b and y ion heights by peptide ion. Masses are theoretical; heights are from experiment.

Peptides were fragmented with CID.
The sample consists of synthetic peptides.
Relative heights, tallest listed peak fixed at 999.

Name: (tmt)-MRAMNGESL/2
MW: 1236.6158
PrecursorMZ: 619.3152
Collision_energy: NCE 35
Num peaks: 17
219.134 67 y(2)
360.198 22 b(4)++
361.211 22 b(1)
417.220 100 b(5)++
445.731 89 b(6)++
510.252 999 b(7)++
517.312 44 b(2)
519.241 100 y(5)
553.768 477 b(8)++
588.349 122 b(3)
719.389 55 b(4)
721.319 11 y(7)
833.432 44 b(5)
877.420 44 y(8)
890.454 33 b(6)
1019.496 144 b(7)
1106.528 22 b(8)

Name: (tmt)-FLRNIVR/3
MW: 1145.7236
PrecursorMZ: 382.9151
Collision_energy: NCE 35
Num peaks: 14
175.119 500 y(1)
194.139 20 y(3)++
274.187 380 y(2)
323.716 839 b(3)++
329.211 60 y(5)++
380.737 30 b(4)++
385.753 100 y(6)++
387.271 220 y(3)
437.279 999 b(5)++
486.813 879 b(6)++
490.323 330 b(2)
501.314 509 y(4)
646.424 10 b(3)
873.551 30 b(5)

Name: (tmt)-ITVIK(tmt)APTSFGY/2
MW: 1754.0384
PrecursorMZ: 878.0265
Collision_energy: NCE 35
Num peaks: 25
343.254 310 b(1)
386.171 40 y(3)
444.302 290 b(2)
473.203 30 y(4)
542.878 649 b(6)++
543.370 529 b(3)
550.303 10 y(8)++
574.251 10 y(5)
591.405 60 b(7)++
641.929 470 b(8)++
656.454 430 b(4)
671.304 699 y(6)
685.445 739 b(9)++
706.903 30 y(11)++
742.341 440 y(7)
758.979 689 b(10)++
787.490 999 b(11)++
1013.712 739 b(5)
1084.749 759 b(6)
1099.599 719 y(8)
1212.683 669 y(9)
1282.850 30 b(8)
1311.751 210 y(10)
1369.882 30 b(9)
1412.799 719 y(11)

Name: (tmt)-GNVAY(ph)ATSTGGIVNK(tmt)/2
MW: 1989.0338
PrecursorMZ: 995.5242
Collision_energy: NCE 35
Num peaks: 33
287.192 30 b(1)
376.276 320 y(1)
401.235 300 b(2)
490.319 400 y(2)
500.303 280 b(3)
571.340 350 b(4)
588.843 40 y(10)++
589.387 300 y(3)
702.471 120 y(4)
710.358 40 y(11)++
745.876 20 y(12)++
759.493 230 y(5)
795.411 20 y(13)++
814.370 509 b(5)
816.514 559 y(6)
852.432 50 y(14)++
885.407 280 b(6)
917.562 460 y(7)
986.455 999 b(7)
1004.594 220 y(8)
1073.487 40 b(8)
1105.641 310 y(9)
1174.534 30 b(9)
1176.679 460 y(10)
1231.556 40 b(10)
1288.577 130 b(11)
1401.661 270 b(12)
1419.708 230 y(11)
1490.745 340 y(12)
1500.730 240 b(13)
1589.814 110 y(13)
1614.773 150 b(14)
1703.857 20 y(14)

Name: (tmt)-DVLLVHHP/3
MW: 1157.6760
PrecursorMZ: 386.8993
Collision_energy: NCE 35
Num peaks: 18
116.071 80 y(1)
195.598 40 y(3)++
245.132 220 y(4)++
253.130 150 y(2)
301.674 320 y(5)++
345.197 110 b(1)
358.216 70 y(6)++
390.188 40 y(3)
407.750 80 y(7)++
444.266 619 b(2)
453.784 220 b(6)++
489.257 669 y(4)
522.314 509 b(7)++
557.350 999 b(3)
602.341 390 y(5)
670.434 390 b(4)
769.502 60 b(5)
906.561 80 b(6)

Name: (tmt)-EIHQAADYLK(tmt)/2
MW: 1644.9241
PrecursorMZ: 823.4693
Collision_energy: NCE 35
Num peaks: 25
359.213 293 b(1)
376.276 253 y(1)
404.729 13 b(5)++
472.297 240 b(2)
489.360 186 y(2)
497.761 40 b(7)++
519.295 40 y(7)++
579.293 27 b(8)++
587.825 27 y(8)++
609.356 253 b(3)
635.835 27 b(9)++
644.367 53 y(9)++
652.423 999 y(3)
737.414 360 b(4)
767.450 160 y(4)
808.451 266 b(5)
838.487 173 y(5)
879.489 120 b(6)
909.524 386 y(6)
994.516 679 b(7)
1037.583 213 y(7)
1157.579 160 b(8)
1174.642 320 y(8)
1270.663 120 b(9)
1287.726 133 y(9)

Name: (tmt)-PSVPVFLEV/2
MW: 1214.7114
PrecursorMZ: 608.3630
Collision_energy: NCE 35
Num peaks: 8
247.129 166 y(2)
360.213 166 y(3)
507.281 277 y(4)
513.323 999 b(3)
703.403 610 y(6)
709.445 444 b(5)
856.513 500 b(6)
969.597 832 b(7)

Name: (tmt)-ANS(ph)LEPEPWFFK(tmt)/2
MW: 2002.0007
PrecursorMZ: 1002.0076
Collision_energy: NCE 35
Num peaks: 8
376.276 20 y(1)
670.413 10 y(3)
824.375 50 b(5)
953.545 999 y(5)
1050.471 20 b(7)
1179.640 100 y(7)
1308.683 10 y(8)
1421.767 20 y(9)

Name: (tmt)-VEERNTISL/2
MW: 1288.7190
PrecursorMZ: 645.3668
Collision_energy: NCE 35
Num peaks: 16
219.134 83 y(2)
329.239 250 b(1)
372.216 250 b(4)++
429.238 250 b(5)++
458.281 999 b(2)
479.761 527 b(6)++
481.251 83 y(8)++
536.303 444 b(7)++
579.819 638 b(8)++
587.324 444 b(3)
703.410 416 y(6)
743.425 83 b(4)
832.452 777 y(7)
958.516 55 b(6)
961.495 389 y(8)
1071.600 83 b(7)

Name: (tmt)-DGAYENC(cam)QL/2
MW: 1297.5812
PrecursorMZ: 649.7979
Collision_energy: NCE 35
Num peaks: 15
260.160 195 y(2)
345.197 78 b(1)
402.219 91 b(2)
420.191 246 y(3)
473.256 506 b(3)
534.234 441 y(4)
636.319 921 b(4)
663.277 169 y(5)
765.362 999 b(5)
826.340 195 y(6)
879.405 765 b(6)
897.377 208 y(7)
954.399 39 y(8)
1039.435 584 b(7)
1167.494 52 b(8)

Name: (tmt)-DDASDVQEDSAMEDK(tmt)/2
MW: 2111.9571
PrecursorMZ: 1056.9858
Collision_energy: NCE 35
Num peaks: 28
345.197 90 b(1)
376.276 340 y(1)
460.224 370 b(2)
491.303 100 y(2)
531.261 80 b(3)
618.293 80 b(4)
620.345 70 y(3)
733.320 999 b(5)
751.386 120 y(4)
822.423 80 y(5)
832.389 220 b(6)
909.455 809 y(6)
960.447 180 b(7)
1024.482 380 y(7)
1089.490 150 b(8)
1153.524 130 y(8)
1204.517 699 b(9)
1281.583 140 y(9)
1291.549 60 b(10)
1362.586 110 b(11)
1380.651 529 y(10)
1493.626 60 b(12)
1495.678 60 y(11)
1582.710 80 y(12)
1622.669 70 b(13)
1653.748 200 y(13)
1737.696 310 b(14)
1768.774 80 y(14)